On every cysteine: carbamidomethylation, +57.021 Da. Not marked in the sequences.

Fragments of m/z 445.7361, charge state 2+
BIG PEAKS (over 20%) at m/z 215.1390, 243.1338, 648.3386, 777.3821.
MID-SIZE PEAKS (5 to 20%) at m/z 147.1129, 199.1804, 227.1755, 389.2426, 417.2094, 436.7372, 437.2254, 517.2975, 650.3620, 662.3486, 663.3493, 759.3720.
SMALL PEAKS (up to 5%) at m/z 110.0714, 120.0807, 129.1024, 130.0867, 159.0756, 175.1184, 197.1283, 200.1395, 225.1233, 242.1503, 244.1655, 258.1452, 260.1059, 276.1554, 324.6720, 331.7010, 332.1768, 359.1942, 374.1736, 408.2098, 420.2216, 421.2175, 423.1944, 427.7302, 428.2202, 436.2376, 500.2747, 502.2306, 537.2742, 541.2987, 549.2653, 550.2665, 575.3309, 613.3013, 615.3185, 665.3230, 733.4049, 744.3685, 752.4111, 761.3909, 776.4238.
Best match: LEMQIEK [0.99]
Modified residues: none
Calculated monoisotopic mass: 889.4579 Da
Neutral mass: 889.458 Da
Matched peaks: 129.1024: y1-H2O, 130.0867: y1-NH3, 147.1129: y1, 215.1390: a2, 225.1233: b2-H2O, 242.1503: int QI, 243.1338: b2, 258.1452: y2-H2O, 260.1059: int MQ, 276.1554: y2, 324.6720: y5(2+), 374.1736: b3, 389.2426: y3, 437.2254: p-NH3(2+), 500.2747: y4-NH3, 502.2306: b4, 517.2975: y4, 615.3185: b5, 648.3386: y5, 744.3685: b6, 759.3720: y6-H2O, 777.3821: y6

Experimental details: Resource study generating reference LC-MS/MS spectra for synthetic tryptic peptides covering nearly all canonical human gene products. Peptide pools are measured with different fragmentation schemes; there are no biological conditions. Conditions of this sample: run type: standard. Ion dissociation was performed by HCD. Origin: chemical peptide synthesis.